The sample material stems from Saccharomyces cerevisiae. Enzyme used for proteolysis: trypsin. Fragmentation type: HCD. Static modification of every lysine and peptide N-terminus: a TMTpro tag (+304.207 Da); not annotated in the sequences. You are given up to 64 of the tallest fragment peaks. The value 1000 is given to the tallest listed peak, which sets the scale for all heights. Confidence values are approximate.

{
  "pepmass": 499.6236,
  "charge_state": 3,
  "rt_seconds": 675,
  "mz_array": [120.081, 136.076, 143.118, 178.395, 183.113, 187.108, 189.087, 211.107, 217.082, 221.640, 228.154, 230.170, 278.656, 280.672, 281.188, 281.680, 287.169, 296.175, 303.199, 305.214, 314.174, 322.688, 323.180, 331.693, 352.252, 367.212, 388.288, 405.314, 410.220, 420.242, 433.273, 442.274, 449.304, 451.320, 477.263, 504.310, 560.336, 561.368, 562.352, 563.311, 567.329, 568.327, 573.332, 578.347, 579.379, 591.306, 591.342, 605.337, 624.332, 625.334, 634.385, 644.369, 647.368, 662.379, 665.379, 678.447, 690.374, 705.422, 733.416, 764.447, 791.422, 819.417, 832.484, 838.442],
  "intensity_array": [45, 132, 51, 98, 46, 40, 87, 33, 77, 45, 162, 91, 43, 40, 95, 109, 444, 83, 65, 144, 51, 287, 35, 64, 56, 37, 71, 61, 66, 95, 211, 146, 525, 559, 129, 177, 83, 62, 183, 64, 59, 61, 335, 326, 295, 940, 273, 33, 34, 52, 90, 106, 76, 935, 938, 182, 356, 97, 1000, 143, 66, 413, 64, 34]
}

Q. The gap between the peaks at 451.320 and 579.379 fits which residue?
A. Gap 128.059: glutamine (Q), residue mass 128.059.

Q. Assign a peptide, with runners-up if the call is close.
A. DGNVEVQK
Estimated confidence: very strong

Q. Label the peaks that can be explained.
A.
591.306	b3
662.379	a4
451.320	y1
819.417	b5
690.374	b4
579.379	y2
562.352	y2-NH3
678.447	y3
305.214	cleaved tag
477.263	b2
281.680	y2-NH3 2+
420.242	b1
791.422	a5
563.311	a3
561.368	y2-H2O

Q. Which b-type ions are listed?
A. b1, b2, b3, b4 and b5.